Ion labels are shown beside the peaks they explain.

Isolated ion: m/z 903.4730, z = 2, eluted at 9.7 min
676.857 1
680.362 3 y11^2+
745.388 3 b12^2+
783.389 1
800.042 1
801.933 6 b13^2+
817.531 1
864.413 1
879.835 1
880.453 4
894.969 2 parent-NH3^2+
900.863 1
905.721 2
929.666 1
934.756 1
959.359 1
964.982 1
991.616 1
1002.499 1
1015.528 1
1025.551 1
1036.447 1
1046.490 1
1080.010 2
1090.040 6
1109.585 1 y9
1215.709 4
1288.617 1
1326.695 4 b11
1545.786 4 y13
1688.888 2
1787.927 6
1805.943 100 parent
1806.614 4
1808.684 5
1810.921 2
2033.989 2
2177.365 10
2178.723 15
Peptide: FIADHIRHHAKYLNA 90%
Modified residues: none; Molecular formula: C83H124N26O20; Theoretical neutral mass: 1804.9485 Da; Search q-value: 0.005; Order not fixed by the main ion series: F1-I2, A3-D4, H5-I6, R7-K11, N14-A15

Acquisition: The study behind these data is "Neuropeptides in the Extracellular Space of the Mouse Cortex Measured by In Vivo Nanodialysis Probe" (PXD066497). Sample species: Mus musculus. Digestion enzyme: none used. Instrument of acquisition: timsTOF Pro.